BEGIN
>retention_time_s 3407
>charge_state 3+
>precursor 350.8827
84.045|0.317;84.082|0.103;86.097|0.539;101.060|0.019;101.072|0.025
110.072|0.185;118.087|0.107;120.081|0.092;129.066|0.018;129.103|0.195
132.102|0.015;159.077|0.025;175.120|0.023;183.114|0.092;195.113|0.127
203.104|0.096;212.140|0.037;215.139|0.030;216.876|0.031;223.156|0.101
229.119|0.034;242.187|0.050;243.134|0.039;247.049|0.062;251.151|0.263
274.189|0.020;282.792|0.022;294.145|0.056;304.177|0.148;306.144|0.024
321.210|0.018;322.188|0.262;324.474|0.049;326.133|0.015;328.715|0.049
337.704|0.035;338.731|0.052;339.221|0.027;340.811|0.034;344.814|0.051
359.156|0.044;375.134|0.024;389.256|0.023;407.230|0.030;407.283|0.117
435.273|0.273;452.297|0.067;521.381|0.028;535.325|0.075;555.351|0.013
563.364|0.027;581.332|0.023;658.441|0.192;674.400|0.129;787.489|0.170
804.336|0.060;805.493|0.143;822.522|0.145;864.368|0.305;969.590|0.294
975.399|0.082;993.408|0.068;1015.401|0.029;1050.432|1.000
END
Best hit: HLAIKLEQV 99%
Modified residues: none | Formula: C48H83N13O13 | Precursor mass error: +2.8 ppm | Share of listed intensity explained: 43% | Bond coverage: 7 of 8 | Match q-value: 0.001 | Source protein: DDB1- and CUL4-associated factor 1 (DCAF1, Q9Y4B6) | Species: Homo sapiens | Neutral mass: 1049.626 Da | Order not shown by the fragments: H1-L2
Interpreted peaks:
- 86.097: immonium L/I
- 84.045: immonium E-H2O
- 435.273: b4
- 251.151: b2
- 322.188: b3
- 658.441: b6-H2O
- 110.072: immonium H
- 787.489: b7-H2O
- 304.177: b3-H2O
- 805.493: b7
- 118.087: y1
- 84.082: immonium K-NH3
- 223.156: a2
- 338.731: b6^2
- 229.119: y2-NH3
- 563.364: b5
- 101.072: immonium Q

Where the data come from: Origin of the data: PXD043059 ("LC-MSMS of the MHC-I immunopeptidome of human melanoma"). The sample originates from Homo sapiens. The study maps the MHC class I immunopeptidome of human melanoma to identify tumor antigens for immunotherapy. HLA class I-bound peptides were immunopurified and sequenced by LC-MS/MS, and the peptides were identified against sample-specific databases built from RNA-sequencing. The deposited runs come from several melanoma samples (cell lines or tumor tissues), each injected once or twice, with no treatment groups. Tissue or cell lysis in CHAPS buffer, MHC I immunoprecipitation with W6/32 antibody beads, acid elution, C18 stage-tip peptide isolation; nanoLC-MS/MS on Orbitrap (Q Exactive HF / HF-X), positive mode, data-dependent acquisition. Recorded for this sample: extract: MHC class I immunoprecipitated peptides. Data were acquired on peptides that had not been treated with a protease.